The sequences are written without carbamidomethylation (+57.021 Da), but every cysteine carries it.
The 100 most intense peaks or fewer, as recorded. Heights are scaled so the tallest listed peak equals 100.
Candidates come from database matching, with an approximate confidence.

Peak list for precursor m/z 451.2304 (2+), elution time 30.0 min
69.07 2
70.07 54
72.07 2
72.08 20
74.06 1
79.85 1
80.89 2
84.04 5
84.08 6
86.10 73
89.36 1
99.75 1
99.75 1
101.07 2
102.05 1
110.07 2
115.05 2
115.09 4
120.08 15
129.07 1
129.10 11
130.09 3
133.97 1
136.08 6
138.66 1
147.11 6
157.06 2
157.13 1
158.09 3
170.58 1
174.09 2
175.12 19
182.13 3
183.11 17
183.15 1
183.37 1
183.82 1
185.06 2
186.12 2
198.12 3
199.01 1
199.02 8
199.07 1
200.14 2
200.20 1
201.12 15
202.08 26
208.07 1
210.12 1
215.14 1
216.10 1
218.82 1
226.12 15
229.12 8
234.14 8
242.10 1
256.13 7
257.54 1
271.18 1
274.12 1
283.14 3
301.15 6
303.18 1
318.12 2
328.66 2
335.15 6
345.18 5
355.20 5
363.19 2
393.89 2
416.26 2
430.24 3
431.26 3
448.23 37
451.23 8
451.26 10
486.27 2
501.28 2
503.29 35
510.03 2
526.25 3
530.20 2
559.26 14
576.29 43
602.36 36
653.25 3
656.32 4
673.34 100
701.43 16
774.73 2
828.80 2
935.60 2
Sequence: IDPQLCR, probability 0.99
Precursor mass error: -2.8 ppm
Explained intensity: 55%
From protein: protein-synthesizing GTPase (A0A3Q0KJF0)
Protein positions: 336-342
Taxon: Schistosoma mansoni
Order taken from the database: I1-D2
Assigned peaks: 175.12 (y_1), 335.15 (y_2), 448.23 (y_3), 576.29 (y_4), 673.34 (y_5), 229.12 (b_2), 158.09 (y_1-NH3), 318.12 (y_2-NH3), 559.26 (y_4-NH3), 656.32 (y_5-NH3), 328.66 (y_5-NH3++), 201.12 (a_2), 451.23 (precursor++), 198.12 (internal PQ-CO), 226.12 (internal PQ), 274.12 (internal LC), 70.07 (immonium P), 84.04 (immonium Q-NH3), 86.10 (immonium L/I), 101.07 (immonium Q)
Likely interfering peptide: SNVVSQLR [z=2] - 202.08 (b_2), 301.15 (b_3), 416.26 (y_3), 503.29 (y_4), 602.36 (y_5), 701.43 (y_6)

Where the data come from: The analysed material came from Schistosoma mansoni. Recorded for this sample: material: esophageal fragment of adult worm; time: adult, 45 days after mouse infection. Digested with trypsin. The instrument used was Q Exactive HF.